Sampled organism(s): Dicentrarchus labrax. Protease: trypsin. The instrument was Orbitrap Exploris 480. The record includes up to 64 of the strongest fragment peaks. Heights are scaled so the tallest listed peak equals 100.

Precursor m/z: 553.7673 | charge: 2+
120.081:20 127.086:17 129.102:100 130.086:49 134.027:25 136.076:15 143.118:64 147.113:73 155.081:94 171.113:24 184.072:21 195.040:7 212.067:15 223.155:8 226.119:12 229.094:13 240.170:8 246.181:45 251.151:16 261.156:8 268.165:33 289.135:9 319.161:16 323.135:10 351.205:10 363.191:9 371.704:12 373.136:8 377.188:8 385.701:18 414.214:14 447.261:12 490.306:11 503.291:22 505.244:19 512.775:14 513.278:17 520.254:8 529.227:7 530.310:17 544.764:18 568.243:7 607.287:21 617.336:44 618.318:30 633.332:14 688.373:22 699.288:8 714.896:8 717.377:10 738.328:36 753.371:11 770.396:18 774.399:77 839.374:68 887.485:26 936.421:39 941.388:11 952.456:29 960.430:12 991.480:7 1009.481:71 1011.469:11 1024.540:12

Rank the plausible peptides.
1) PGLTMC[Carbamidomethyl]KGDK [very likely, 90%]

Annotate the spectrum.
ion	m/z
a2	127.086
y1-H2O	129.102
y1-NH3	130.086
y1	147.113
b2	155.081
a3	240.170
b3	268.165
y3	319.161
b4-H2O	351.205
y4	447.261
y9++	505.244
precursor-H2O++	544.764
y5	607.287
y6	738.328
y7	839.374
y8	952.456
b9	960.430
y9	1009.481

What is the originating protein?
Hephaestin (cp, A0A8C4EIT7), residues 618 to 627.

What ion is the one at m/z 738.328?
The annotation at m/z 738.328 is y6, which stands for the last 6 residues (MCKGDK), charge 1+.

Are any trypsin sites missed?
1, on the C-terminal side of K7.

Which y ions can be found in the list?
y1, y3, y4, y5, y6, y7, y8 and y9.